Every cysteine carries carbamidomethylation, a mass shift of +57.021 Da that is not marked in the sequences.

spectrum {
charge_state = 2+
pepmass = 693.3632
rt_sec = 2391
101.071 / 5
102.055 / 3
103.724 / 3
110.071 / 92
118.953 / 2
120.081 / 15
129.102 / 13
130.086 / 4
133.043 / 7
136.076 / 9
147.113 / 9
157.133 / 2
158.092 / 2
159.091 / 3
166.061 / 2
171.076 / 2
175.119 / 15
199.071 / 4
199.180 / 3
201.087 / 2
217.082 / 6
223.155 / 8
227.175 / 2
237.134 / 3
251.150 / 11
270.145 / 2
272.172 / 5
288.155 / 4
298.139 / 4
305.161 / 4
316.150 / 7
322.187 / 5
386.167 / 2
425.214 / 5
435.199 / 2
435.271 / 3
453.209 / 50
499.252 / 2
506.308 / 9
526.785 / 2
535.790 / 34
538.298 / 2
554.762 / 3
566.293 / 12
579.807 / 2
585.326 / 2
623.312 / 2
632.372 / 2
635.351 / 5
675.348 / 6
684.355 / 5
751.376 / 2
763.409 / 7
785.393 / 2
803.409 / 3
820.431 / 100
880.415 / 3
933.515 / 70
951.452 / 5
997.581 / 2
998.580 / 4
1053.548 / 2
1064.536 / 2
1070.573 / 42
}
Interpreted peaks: imm(Q) (101.071), imm(E) (102.055), imm(H) (110.071), imm(F) (120.081), y1-NH3 (158.092), y1 (175.119), b2-H2O (199.071), internal EA (201.087), b2 (217.082), internal HL-CO (223.155), internal VH (237.134), internal HL (251.150), a3 (288.155), b3-H2O (298.139), y2-NH3 (305.161), b3 (316.150), y2 (322.187), internal GQEA (386.167), a4 (425.214), b4-H2O (435.199), y3 (435.271), b4 (453.209), y4 (506.308), y9-H2O^2 (526.785), y9^2 (535.790), a5 (538.298), b5 (566.293), y10^2 (585.326), b6 (623.312), y5 (635.351), parent-H2O^2 (684.355), b7 (751.376), y6 (763.409), y7-NH3 (803.409), y7 (820.431), b8 (880.415), y8 (933.515), b9 (951.452), y9-NH3 (1053.548), b10 (1064.536), y9 (1070.573)
Top hit: [Formyl]-STVHLGQEAIFR (55%); or S[Formyl]TVHLGQEAIFR (20%); or ST[Formyl]VHLGQEAIFR (15%)
Same sequence; the site is what is uncertain.
Protein's organism: Mus musculus | Observed mass: 1384.712 Da

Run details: This sample is of Mus musculus origin. Experimental condition: material: blood plasma. Proteins were cut into peptides with trypsin. Frag. method: HCD.